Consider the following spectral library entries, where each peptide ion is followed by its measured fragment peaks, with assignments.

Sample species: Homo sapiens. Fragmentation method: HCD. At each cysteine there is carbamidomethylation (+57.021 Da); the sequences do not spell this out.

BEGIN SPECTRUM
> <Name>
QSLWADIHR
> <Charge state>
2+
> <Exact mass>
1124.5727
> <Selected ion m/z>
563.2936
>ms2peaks
611.324 | 1000 "y5"
797.401 | 910 "y6"
159.091 | 737 "immonium W"
425.261 | 671 "y3"
175.118 | 403 "y1"
540.287 | 385 "y4"
910.489 | 370 "y7"
554.787 | 368 "parent-18^2 iso1"
198.087 | 294 "b2-18"
554.282 | 292 "parent-18^2"
312.177 | 230 "y2"
311.170 | 218 "b3-18"
329.181 | 197 "b3"
110.071 | 192 "immonium H"
295.151 | 175 "y2-17"
170.092 | 143
498.232 | 88 "b4-17"
997.513 | 88 "y8"
216.098 | 85 "b2"
390.693 | 84 "y6-17^2"
293.161 | 77
180.076 | 74
171.075 | 71
294.142 | 70
470.238 | 68
373.153 | 66
545.779 | 62
545.280 | 55
1108.611 | 53
132.080 | 53
187.085 | 53
684.320 | 50
631.565 | 48
188.103 | 47 "a2"
399.704 | 44 "y6^2 iso1"
399.204 | 43 "y6^2"
199.071 | 42 "b2-17"
568.291 | 42 "b5-18"
367.887 | 39
292.527 | 39
554.212 | 38
130.065 | 36
255.075 | 36
173.128 | 35
283.495 | 33
158.093 | 31 "y1-17"
181.535 | 30
129.977 | 23
115.470 | 23
128.082 | 22
148.335 | 22
146.801 | 22
END SPECTRUM
Confidence: 99%

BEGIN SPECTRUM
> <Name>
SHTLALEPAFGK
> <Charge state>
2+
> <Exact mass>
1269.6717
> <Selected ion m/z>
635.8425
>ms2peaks
225.098 | 1000 "b2"
519.292 | 670 "y5"
505.240 | 403
120.081 | 279 "immonium F"
326.145 | 270 "b3"
110.071 | 251 "immonium H"
523.251 | 237
1046.584 | 211 "y10"
351.202 | 204 "y3"
945.536 | 169 "y9"
752.392 | 159 "b7"
308.135 | 158 "b3-18"
832.453 | 157 "y8"
204.134 | 150 "y2"
611.324 | 132
422.198 | 125
169.097 | 125 "int. PA"
208.072 | 124
881.435 | 112
761.418 | 109 "y7"
479.223 | 106
626.833 | 106 "parent-18^2"
734.378 | 105 "b7-18"
510.265 | 103 "b5"
129.102 | 98 "y1-18"
197.103 | 97 "a2"
239.114 | 97 "int. HT"
618.320 | 87
648.332 | 86 "y6"
264.108 | 83
175.119 | 80
404.192 | 79
630.325 | 79 "y6-18"
748.284 | 79
195.088 | 77
147.113 | 71 "y1"
813.402 | 68
316.166 | 66 "int. PAF"
421.219 | 64 "b4-18"
487.231 | 63
167.093 | 63
623.351 | 62 "b6"
391.196 | 61
240.097 | 61
141.102 | 59 "int. PA-28"
492.255 | 59 "b5-18"
639.307 | 59
439.230 | 56 "b4"
223.107 | 54
207.087 | 54 "b2-18"
379.172 | 53
811.382 | 53
130.086 | 52 "y1-17"
425.260 | 52
416.206 | 51
831.400 | 50
179.092 | 49
327.129 | 49
373.185 | 46 "int. PAFG"
605.340 | 46 "b6-18"
902.473 | 46 "b9-18"
540.286 | 46
626.308 | 46
407.165 | 45
END SPECTRUM
Confidence: 99%

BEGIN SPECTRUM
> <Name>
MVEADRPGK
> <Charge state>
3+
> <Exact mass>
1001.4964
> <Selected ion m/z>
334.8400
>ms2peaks
104.053 | 1000 "immonium M"
72.081 | 729 "immonium V"
203.121 | 646 "a2"
377.695 | 610 "y7-18^2"
86.097 | 541
84.081 | 465 "immonium K-17"
129.102 | 465 "y1-18"
643.351 | 447 "y6"
201.123 | 289 "int. VE-28"
158.100 | 248
147.113 | 238 "y1"
772.393 | 214 "y7"
74.061 | 200 "y1^2"
136.076 | 199
318.838 | 198
70.066 | 198 "immonium P"
386.701 | 185 "y7^2"
229.118 | 183 "int. VE"
436.235 | 175 "y8^2"
102.055 | 169 "immonium E"
120.081 | 168
390.207 | 155
84.045 | 139 "immonium E-18"
572.316 | 133 "y5"
130.086 | 129 "y1-17"
554.274 | 125
644.362 | 117
159.076 | 103 "int. AD-28"
322.180 | 100 "y6^2"
231.116 | 96 "b2"
454.205 | 95
249.159 | 93
175.119 | 89
229.146 | 87 "y4^2"
301.190 | 86 "y3"
444.220 | 80
626.284 | 76
173.092 | 73
110.072 | 72
457.287 | 66 "y4"
393.216 | 65
608.275 | 61
155.081 | 61 "int. PG"
100.076 | 60
88.040 | 57 "immonium D"
754.377 | 53 "y7-18"
199.181 | 49
481.232 | 46
288.030 | 45
187.071 | 44 "int. AD"
515.258 | 43
106.049 | 41
101.108 | 38 "immonium K"
441.227 | 37
218.150 | 37
573.312 | 36
251.103 | 36
553.273 | 35
204.135 | 34 "y2"
191.118 | 33
183.076 | 33
244.166 | 30
349.192 | 30
426.208 | 29 "int. DRPG"
END SPECTRUM
Confidence: 99%

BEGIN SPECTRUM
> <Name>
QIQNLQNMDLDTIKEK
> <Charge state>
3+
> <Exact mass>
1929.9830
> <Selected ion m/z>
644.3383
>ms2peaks
961.525 | 1000 "y8"
197.130 | 973
214.156 | 781 "a2"
733.412 | 730 "y6"
846.500 | 593 "y7"
618.385 | 591 "y5"
659.328 | 575 "y11-17^2"
404.252 | 536 "y3"
466.243 | 493 "b4-18"
1206.612 | 472 "y10"
353.183 | 467 "b3-17"
580.315 | 450 "b5-17"
836.921 | 419 "y14-17^2"
243.110 | 398 "int. QN"
242.151 | 392 "b2"
129.103 | 371 "y1-18"
579.329 | 371 "b5-18"
467.229 | 367 "b4-17"
707.385 | 350 "b6-18"
821.430 | 328 "b7-18"
129.067 | 324
1092.566 | 319 "y9"
225.124 | 277 "b2-17"
356.195 | 274 "int. IQN"
484.254 | 269 "b4"
781.399 | 268 "y13^2"
638.333 | 253 "parent-18^3"
658.833 | 250 "y11-18^2"
276.155 | 240 "y2"
603.809 | 235 "y10^2"
339.168 | 234
822.422 | 226 "b7-17"
258.146 | 213 "y2-18"
667.836 | 212 "y11^2"
517.338 | 204 "y4"
836.428 | 202 "y14-18^2"
226.083 | 189
352.200 | 188 "b3-18"
597.343 | 179 "b5"
147.114 | 179 "y1"
200.140 | 177
828.399 | 172
196.145 | 165
724.378 | 165 "y12^2"
546.787 | 161 "y9^2"
422.206 | 156
224.141 | 152 "b2-18"
632.994 | 152
1067.498 | 151 "b9-18"
725.393 | 148 "b6"
246.092 | 136 "int. NM"
943.515 | 132 "y8-18"
1189.587 | 131 "y10-17"
845.937 | 129
450.200 | 125
472.152 | 124
772.887 | 123 "y13-17^2"
411.218 | 122
201.125 | 121
423.751 | 120 "y7^2"
481.267 | 119 "y8^2"
1317.640 | 117 "y11-17"
361.119 | 110 "int. NMD"
309.697 | 109 "y5^2"
END SPECTRUM
Confidence: 99%

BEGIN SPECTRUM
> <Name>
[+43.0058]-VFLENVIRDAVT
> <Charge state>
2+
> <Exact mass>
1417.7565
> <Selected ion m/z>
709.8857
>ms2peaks
120.081 | 1000 "immonium F"
290.150 | 993 "b2"
115.087 | 697 "a1"
143.082 | 595 "b1"
1129.603 | 544 "b9"
727.371 | 275 "b6-18"
403.233 | 241 "b3"
1200.625 | 238 "b10"
887.490 | 218 "y8"
840.451 | 216 "b7-18"
987.519 | 203
1016.532 | 198 "y9"
674.377 | 159 "y6"
1172.630 | 149
120.066 | 140 "y1"
233.164 | 122 "int. FL-28"
598.332 | 86
261.160 | 85 "int. FL"
219.151 | 84
561.299 | 83 "y5"
1131.595 | 83
247.144 | 77
390.199 | 77 "int. FLE"
219.133 | 77 "y2"
798.409 | 73
998.525 | 65 "y9-18"
1112.550 | 60
115.094 | 60
243.136 | 51 "int. LE"
494.265 | 50
385.220 | 45 "b3-18"
1182.186 | 44
1015.579 | 44
343.171 | 44 "int. RDA"
133.086 | 42
1219.890 | 41
357.174 | 41 "int. LEN"
641.369 | 41
257.322 | 40
420.732 | 39
274.123 | 37
647.830 | 36
228.611 | 36
150.081 | 34
255.110 | 34
215.911 | 33
112.305 | 33
129.110 | 30
END SPECTRUM
Confidence: 99%